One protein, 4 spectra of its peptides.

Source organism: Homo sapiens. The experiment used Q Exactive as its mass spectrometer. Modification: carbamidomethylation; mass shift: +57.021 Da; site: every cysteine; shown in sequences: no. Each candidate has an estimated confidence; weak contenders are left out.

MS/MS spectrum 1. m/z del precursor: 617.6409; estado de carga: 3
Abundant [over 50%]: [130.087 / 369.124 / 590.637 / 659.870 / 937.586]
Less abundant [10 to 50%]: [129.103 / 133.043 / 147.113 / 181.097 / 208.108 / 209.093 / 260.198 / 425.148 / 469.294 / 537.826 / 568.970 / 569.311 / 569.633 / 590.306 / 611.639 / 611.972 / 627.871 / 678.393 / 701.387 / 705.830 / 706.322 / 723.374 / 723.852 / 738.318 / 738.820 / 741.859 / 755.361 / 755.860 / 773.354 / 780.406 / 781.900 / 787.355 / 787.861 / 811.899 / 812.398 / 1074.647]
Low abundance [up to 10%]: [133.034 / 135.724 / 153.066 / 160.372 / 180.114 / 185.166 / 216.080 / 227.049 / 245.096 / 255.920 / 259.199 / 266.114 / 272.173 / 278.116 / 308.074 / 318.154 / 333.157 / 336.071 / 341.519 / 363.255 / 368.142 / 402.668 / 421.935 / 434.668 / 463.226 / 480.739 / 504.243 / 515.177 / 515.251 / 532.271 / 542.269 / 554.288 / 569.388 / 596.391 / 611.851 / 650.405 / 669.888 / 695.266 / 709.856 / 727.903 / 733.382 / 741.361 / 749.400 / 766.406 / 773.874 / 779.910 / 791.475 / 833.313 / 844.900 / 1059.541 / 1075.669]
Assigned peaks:
* 147.113 = y1 +K
* 260.198 = y2 +I
* 363.255 = y6²⁺
* 937.586 = y8 +PD
* 469.294 = y8²⁺
* 1074.647 = y9 +H
* 537.826 = y9²⁺
* 659.870 = y11²⁺ +PM[Oxidation]
* 733.382 = y12²⁺ +M[Oxidation]
* 129.103 = y1-H2O
* 130.087 = y1-NH3
* 627.871 = y11-CH4SO²⁺
* 701.387 = y12-CH4SO²⁺
* 208.108 = b2-H2O
* 209.093 = b2-NH3
* 368.142 = b3-H2O
* 369.124 = b3-NH3
* 515.177 = b4-H2O
* 738.318 = b12-NH3²⁺
* 787.355 = b13-H2O²⁺
* 611.639 = p-H2O³⁺
* 611.972 = p-NH3³⁺
* 245.096 = internal-M[Oxidation]P
* 308.074 = internal-CM[Oxidation]
* 678.393 = internal-PDRPLV
* 133.043 = imm. C(cam)
* 738.820 = b12-NH3²⁺ M+1
* 787.861 = b13-H2O²⁺ M+1
Best candidate: QPCM[Oxidation]PM[Oxidation]HPDRPLVIK
Match probability: 99%

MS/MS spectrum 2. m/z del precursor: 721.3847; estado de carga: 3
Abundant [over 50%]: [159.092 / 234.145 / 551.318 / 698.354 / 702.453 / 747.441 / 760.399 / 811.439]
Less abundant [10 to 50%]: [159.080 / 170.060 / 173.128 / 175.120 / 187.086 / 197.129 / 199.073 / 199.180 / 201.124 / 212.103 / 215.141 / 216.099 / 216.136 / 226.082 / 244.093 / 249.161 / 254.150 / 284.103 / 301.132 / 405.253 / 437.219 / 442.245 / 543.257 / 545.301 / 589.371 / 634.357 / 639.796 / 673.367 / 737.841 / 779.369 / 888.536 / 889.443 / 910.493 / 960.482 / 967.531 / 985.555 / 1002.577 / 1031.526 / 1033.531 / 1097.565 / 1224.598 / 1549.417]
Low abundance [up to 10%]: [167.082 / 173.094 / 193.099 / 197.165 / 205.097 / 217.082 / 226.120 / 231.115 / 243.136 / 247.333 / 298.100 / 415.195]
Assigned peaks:
* 234.145 = y2 +SK
* 551.318 = y5 +GFI
* 698.354 = y6 +M[Oxidation]
* 811.439 = y7 +I
* 1031.526 = y9 +GY
* 405.253 = b3 +KYI
* 589.371 = b5 +LA
* 702.453 = b6 +L
* 888.536 = b7 +W
* 1002.577 = b8 +N
* 216.136 = y2-H2O
* 634.357 = y6-CH4SO
* 747.441 = y7-CH4SO
* 910.493 = y8-CH4SO
* 967.531 = y9-CH4SO
* 985.555 = b8-NH3
* 173.128 = internal-IS-CO
* 201.124 = internal-IS
* 205.097 = internal-GF
* 216.099 = internal-NE-CO
* 226.082 = internal-NE-H2O
* 244.093 = internal-NE
* 301.132 = internal-WN
* 543.257 = internal-LWNE
* 159.092 = imm. W
Best candidate: KYILALWNEGYIM[Oxidation]GFISK
Match probability: 99%

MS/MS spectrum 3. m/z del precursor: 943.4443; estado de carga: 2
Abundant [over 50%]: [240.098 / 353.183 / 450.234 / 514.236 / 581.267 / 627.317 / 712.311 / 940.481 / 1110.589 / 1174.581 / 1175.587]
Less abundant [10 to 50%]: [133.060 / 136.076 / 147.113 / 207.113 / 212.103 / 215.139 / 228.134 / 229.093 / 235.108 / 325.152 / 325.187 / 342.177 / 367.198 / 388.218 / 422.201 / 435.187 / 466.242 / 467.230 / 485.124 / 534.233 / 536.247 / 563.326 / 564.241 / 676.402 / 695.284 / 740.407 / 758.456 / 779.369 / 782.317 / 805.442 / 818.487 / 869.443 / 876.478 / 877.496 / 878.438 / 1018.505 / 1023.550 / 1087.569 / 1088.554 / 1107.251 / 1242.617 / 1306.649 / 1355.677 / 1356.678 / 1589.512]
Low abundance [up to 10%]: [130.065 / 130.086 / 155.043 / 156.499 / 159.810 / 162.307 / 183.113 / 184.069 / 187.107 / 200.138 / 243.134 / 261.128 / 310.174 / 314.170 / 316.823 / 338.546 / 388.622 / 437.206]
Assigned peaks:
* 147.113 = y1 +K
* 310.174 = y2 +Y
* 367.198 = y3 +G
* 514.236 = y4 +M[Oxidation]
* 627.317 = y5 +I
* 740.407 = y6 +I
* 869.443 = y7 +E
* 940.481 = y8 +A
* 1174.581 = y10 +SF
* 240.098 = b2 +[Gln->pyro-Glu]-QQ
* 353.183 = b3 +L
* 467.230 = b4 +N
* 581.267 = b5 +N
* 712.311 = b6 +M
* 130.086 = y1-NH3
* 450.234 = y4-CH4SO
* 563.326 = y5-CH4SO
* 676.402 = y6-CH4SO
* 805.442 = y7-CH4SO
* 876.478 = y8-CH4SO
* 1023.550 = y9-CH4SO
* 1110.589 = y10-CH4SO
* 1355.677 = y12-CH4SO
* 564.241 = b5-NH3
* 695.284 = b6-NH3
* 782.317 = b7-NH3
* 212.103 = a2
* 325.187 = a3
* 200.138 = internal-LN-CO
* 207.113 = internal-SF-CO
* 215.139 = internal-EI-CO
* 228.134 = internal-LN
* 229.093 = internal-NN
* 235.108 = internal-SF
* 243.134 = internal-EI
* 261.128 = internal-IM[Oxidation]
* 314.170 = internal-AEI
* 342.177 = internal-LNN
* 435.187 = internal-SFAE
* 136.076 = imm. Y
* 877.496 = y8-CH4SO M+1
* 1175.587 = y10 M+1
Best candidate: [Gln->pyro-Glu]-QQLNNMSFAEIIM[Oxidation]GYK
Match probability: 99%

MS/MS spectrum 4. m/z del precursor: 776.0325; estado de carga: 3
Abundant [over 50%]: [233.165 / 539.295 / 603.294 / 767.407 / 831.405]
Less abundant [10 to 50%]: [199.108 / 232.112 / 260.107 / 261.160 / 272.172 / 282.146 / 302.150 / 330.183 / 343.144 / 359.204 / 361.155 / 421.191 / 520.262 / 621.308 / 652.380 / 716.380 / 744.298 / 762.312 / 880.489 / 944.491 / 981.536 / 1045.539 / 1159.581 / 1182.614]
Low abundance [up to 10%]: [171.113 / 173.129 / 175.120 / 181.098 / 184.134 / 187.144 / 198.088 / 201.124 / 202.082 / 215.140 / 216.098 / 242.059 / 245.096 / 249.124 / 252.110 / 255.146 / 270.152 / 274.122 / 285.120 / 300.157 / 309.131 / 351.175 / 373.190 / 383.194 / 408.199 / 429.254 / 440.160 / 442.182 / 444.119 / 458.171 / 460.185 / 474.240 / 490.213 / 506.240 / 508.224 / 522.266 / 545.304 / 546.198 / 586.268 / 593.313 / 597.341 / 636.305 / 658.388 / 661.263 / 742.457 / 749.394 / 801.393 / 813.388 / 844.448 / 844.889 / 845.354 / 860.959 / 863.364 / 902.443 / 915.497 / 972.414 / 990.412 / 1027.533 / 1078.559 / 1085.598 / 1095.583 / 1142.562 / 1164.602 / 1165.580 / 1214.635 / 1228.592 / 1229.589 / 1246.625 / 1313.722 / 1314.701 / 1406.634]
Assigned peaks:
* 175.120 = y1 +R
* 272.172 = y2 +P
* 359.204 = y3 +S
* 506.240 = y4 +M[Oxidation]
* 603.294 = y5 +P
* 302.150 = y5²⁺
* 716.380 = y6 +L
* 831.405 = y7 +D
* 944.491 = y8 +I
* 1045.539 = y9 +T
* 1159.581 = y10 +N
* 1406.634 = y12 +CS
* 261.160 = b2 +FI
* 421.191 = b3 +C
* 520.262 = b4 +V
* 621.308 = b5 +T
* 255.146 = y2-NH3
* 539.295 = y5-CH4SO
* 586.268 = y5-NH3
* 270.152 = y5-CH4SO²⁺
* 652.380 = y6-CH4SO
* 767.407 = y7-CH4SO
* 813.388 = y7-H2O
* 880.489 = y8-CH4SO
* 981.536 = y9-CH4SO
* 1027.533 = y9-H2O
* 1095.583 = y10-CH4SO
* 1142.562 = y10-NH3
* 1182.614 = y11-CH4SO
* 1228.592 = y11-H2O
* 1229.589 = y11-NH3
* 844.889 = y15-NH3²⁺
* 801.393 = b7-H2O
* 902.443 = b8-H2O
* 233.165 = a2
* 593.313 = a5
* 171.113 = internal-TP-CO
* 173.129 = internal-VT-CO
* 181.098 = internal-TP-H2O
* 187.144 = internal-TI-CO
* 198.088 = internal-NT-H2O
* 199.108 = internal-TP
* 201.124 = internal-VT
* 202.082 = internal-SN
* 215.140 = internal-TI
* 216.098 = internal-NT
* 232.112 = internal-CV-CO
* 245.096 = internal-PM[Oxidation]
* 260.107 = internal-CV
* 274.122 = internal-IC
* 282.146 = internal-TPT-H2O
* 300.157 = internal-TPT
* 343.144 = internal-CVT-H2O
* 361.155 = internal-CVT
* 373.190 = internal-ICV
* 460.185 = internal-PTTC
* 474.240 = internal-ICVT
* 661.263 = internal-PTTCSN
Best candidate: FICVTPTTCSNTIDLPM[Oxidation]SPR
Match probability: 99%

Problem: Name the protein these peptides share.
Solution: Signal transducer and activator of transcription 3 (STAT3, P40763).

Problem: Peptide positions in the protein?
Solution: QPCMPMHPDRPLVIK (326-340), KYILALWNEGYIMGFISK (574-591), QQLNNMSFAEIIMGYK (643-658), FICVTPTTCSNTIDLPMSPR (710-729).

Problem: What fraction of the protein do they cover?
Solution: Sequence coverage: 69/770 residues, 9%.